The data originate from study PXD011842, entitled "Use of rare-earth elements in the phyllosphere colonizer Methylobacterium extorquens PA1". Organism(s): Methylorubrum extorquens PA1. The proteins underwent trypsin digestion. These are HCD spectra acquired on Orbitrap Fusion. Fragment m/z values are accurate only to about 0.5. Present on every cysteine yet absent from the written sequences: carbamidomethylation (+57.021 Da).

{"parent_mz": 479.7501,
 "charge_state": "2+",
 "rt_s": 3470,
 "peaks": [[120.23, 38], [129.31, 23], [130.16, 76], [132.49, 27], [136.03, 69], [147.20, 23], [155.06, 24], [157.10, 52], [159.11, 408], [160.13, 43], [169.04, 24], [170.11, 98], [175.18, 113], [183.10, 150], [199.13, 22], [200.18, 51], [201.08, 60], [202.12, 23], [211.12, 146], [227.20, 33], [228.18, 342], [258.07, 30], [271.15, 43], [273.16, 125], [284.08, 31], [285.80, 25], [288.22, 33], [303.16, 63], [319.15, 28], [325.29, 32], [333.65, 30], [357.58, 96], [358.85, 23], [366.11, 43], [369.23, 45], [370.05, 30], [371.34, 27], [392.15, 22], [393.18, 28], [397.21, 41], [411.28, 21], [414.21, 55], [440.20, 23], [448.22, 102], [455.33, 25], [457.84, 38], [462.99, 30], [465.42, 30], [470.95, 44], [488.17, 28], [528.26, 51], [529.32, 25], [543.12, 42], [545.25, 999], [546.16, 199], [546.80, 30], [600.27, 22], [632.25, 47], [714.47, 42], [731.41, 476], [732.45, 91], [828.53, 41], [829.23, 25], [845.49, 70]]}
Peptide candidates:
1. LNWPCIR, near certain, 99%
Chemical formula: C43H67N13O10S
Theoretical neutral mass: 957.4855 Da
Protein: Cobaltochelatase subunit CobS (cobS, A0A1S1NV46)
Precursor neutral mass: 957.486 Da
Stretches of unproven order: none
Peaks accounted for: 159.11 -> W immonium; 175.18 -> y1; 200.18 -> a2; 211.12 -> b2-NH3; 228.18 -> b2; 273.16 -> y4++; 288.22 -> y2; 397.21 -> b3-NH3; 414.21 -> b3; 448.22 -> y3; 528.26 -> y4-NH3; 545.25 -> y4; 546.16 -> y4 13C; 731.41 -> y5; 732.45 -> y5 13C; 845.49 -> y6